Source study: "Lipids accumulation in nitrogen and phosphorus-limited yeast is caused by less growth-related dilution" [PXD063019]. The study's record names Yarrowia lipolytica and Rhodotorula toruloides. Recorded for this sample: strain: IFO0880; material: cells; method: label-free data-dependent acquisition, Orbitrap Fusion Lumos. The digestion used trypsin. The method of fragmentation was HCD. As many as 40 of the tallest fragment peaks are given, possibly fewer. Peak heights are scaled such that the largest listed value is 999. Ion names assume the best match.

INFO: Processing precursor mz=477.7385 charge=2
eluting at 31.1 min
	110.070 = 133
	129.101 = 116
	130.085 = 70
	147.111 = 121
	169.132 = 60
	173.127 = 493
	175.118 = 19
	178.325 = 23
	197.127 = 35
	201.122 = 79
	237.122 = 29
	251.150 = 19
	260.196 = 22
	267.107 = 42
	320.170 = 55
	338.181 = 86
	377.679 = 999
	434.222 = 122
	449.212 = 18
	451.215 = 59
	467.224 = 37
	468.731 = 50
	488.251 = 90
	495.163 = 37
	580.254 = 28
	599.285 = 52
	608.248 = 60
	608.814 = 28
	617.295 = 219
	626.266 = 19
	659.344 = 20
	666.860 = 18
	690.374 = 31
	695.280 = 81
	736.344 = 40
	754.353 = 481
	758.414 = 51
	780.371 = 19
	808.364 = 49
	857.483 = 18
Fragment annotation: 147.111 -> y1 +K, 260.196 -> y2 +L, 488.251 -> y3 +C[Nethylmaleimide], 617.295 -> y4 +E, 754.353 -> y5 +H, 377.679 -> y5 2+, 434.222 -> y6 2+ +L, 201.122 -> b2 +SL, 338.181 -> b3 +H, 467.224 -> b4 +E, 695.280 -> b5 +C[Nethylmaleimide], 808.364 -> b6 +L, 129.101 -> y1-H2O, 130.085 -> y1-NH3, 599.285 -> y4-H2O, 736.344 -> y5-H2O, 320.170 -> b3-H2O, 449.212 -> b4-H2O, 173.127 -> a2, 780.371 -> a6, 468.731 -> prec-H2O 2+, 251.150 -> internal LH, 267.107 -> internal HE, 495.163 -> internal HEC[Nethylmaleimide], 608.248 -> internal LHEC[Nethylmaleimide], 110.070 -> Imm-H
Possible sequences:
  SLHEC[Nethylmaleimide]LK [high]
Chemical formula: C41H67N11O13S | Calculated monoisotopic mass: 953.4641 Da | Mass error: -1.7 ppm | Bond coverage: 6 of 6 | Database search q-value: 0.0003 | Neutral mass: 953.462 Da | Stretches of unproven order: none